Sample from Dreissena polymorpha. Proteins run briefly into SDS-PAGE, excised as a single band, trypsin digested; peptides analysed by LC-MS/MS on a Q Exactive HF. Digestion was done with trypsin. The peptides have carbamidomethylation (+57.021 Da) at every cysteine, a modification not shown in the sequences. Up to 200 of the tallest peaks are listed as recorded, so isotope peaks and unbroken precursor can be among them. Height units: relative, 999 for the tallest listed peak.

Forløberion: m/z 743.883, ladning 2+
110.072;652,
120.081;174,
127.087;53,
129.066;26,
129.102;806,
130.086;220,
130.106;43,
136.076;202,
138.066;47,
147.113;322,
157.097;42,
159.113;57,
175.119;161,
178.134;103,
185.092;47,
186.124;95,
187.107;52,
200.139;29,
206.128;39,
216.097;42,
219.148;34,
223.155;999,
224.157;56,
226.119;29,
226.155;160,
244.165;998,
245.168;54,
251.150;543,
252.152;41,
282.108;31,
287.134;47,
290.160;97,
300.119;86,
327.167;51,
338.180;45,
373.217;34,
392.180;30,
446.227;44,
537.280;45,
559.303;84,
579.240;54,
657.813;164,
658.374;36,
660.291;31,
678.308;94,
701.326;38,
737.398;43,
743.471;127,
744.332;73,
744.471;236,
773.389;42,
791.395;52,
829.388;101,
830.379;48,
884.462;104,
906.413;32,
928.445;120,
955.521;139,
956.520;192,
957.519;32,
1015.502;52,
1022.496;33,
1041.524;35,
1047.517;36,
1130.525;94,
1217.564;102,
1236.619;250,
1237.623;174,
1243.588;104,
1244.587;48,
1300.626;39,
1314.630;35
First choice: HISQAYEVLSDPK
Confidence in the match: high, 99%
Elemental formula: C66H103N17O22
Calculated mass: 1485.7464 Da
Share of listed intensity explained: 68%
Cleavages seen: 8 of 12
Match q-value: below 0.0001
Protein's organism: Dreissena polymorpha
Observed mass: 1485.751 Da
Order taken from the database: H1-I2, Q4-A5, Y6-E7, S10-D11
Ions assigned: {"110.072": "imm. H", "129.102": "y1-H2O", "130.086": "y1-NH3", "130.106": "y1-H2O isotope", "136.076": "imm. Y", "147.113": "y1", "216.097": "internal SQ", "223.155": "a2", "224.157": "a2 isotope", "226.155": "y2-H2O", "244.165": "y2", "245.168": "y2 isotope", "251.150": "b2", "252.152": "b2 isotope", "282.108": "internal SDP-H2O", "287.134": "internal SQA", "300.119": "internal SDP", "338.180": "b3", "392.180": "internal YEV", "446.227": "y4", "537.280": "b5", "559.303": "y5", "658.374": "y6", "829.388": "b7", "928.445": "b8", "1041.524": "b9", "1236.619": "y11", "1237.623": "y11 isotope", "1243.588": "b11", "1244.587": "b11 isotope"}